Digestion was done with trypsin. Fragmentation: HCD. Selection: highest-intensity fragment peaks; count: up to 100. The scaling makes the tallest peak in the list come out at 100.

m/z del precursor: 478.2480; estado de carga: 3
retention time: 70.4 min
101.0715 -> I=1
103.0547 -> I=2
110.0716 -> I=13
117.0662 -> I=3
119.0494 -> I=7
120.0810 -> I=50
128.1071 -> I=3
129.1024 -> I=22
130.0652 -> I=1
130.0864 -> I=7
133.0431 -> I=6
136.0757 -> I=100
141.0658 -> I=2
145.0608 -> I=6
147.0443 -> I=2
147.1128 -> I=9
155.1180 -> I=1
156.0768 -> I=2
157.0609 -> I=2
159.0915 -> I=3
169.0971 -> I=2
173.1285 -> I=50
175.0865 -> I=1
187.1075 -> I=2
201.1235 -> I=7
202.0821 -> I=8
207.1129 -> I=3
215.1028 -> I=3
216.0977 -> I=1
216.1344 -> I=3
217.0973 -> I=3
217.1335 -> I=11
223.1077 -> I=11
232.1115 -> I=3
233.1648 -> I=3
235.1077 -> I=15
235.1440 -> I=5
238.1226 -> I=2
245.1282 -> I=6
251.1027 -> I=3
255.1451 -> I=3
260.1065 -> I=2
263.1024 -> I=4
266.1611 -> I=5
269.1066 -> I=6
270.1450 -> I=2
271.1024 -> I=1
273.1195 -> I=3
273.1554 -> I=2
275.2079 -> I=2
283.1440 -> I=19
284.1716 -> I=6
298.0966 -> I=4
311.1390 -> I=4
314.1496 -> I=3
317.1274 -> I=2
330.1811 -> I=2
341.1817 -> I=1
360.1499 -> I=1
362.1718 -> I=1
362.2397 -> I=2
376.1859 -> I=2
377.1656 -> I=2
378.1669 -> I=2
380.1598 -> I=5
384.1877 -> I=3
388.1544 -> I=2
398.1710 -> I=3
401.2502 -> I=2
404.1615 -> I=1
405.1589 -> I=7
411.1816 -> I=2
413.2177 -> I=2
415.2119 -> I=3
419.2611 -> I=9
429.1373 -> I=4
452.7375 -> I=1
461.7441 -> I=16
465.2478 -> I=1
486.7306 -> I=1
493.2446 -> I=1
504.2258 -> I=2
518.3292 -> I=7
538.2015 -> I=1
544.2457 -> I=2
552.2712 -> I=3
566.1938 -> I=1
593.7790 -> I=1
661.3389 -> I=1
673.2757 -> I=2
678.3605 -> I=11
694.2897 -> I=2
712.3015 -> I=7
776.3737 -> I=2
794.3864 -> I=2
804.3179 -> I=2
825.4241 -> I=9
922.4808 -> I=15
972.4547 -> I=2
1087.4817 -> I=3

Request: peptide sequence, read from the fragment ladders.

For precursor m/z 478.2480 and charge 3+: neutral mass 1431.722 Da.

y ladder, read from the C-terminal end, beginning with water plus a proton (19.018):
y1 147.1128: +128.0950 = K
y2 275.2079: +128.0951 = K
y3 362.2397: +87.0318 = S
y4 419.2611: +57.0214 = G
y5 518.3292: +99.0681 = V
y6 678.3605: +160.0313 = C(+57.02)
y7 825.4241: +147.0636 = F
y8 922.4808: +97.0567 = P
MH+ exceeds the last y ion by 510.25, corresponding to a stretch that the mass alone does not identify

The b ions, taken from the N-terminus, build up from a proton (1.007):
b2 311.1390: +310.1317 = maybe F + Y; order not shown
b3 398.1710: +87.0320 = S

Joining the ladders at b 398.1710 and y 922.4808: 113.08 = L/I

The steps fix <310.1317>SLPFC[Carbamidomethyl]VGSKK, where a mass stands for residues that they leave open. Any L could be I.

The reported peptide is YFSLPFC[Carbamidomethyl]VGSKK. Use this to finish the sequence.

310.1317 = YF (calculated 310.132)
The peptide's calculated mass is 1431.722 Da.

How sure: very strong
Interpreted peaks:
imm Y 136.0757
int. SL-CO 173.1285
imm F 120.0810
y1-H2O 129.1024
a2 283.1440
y8++ 461.7441
y8 922.4808
int. FS 235.1077
int. PF-CO 217.1335
y6 678.3605
y4 419.2611
y7 825.4241
y1 147.1128
int. SL 201.1235
y1-NH3 130.0864
y5 518.3292
int. PFC[Carbamidomethyl] 405.1589
imm C(cam) 133.0431
int. PF 245.1282
int. GS 145.0608
b3-H2O 380.1598
b2 311.1390
int. C[Carbamidomethyl]V-CO 232.1115
int. GS-CO 117.0662
b3 398.1710
int. FS-CO 207.1129
int. FS-H2O 217.0973
int. SK 216.1344
int. GSK-H2O 255.1451
y2 275.2079
y7++ 413.2177
int. GSK 273.1554
int. C[Carbamidomethyl]V 260.1065
y4-H2O 401.2502
y3 362.2397
int. C[Carbamidomethyl]VG 317.1274
int. PFC[Carbamidomethyl]V 504.2258
y8-H2O++ 452.7375
b4-H2O 493.2446
y6-NH3 661.3389
int. C[Carbamidomethyl]VGS 404.1615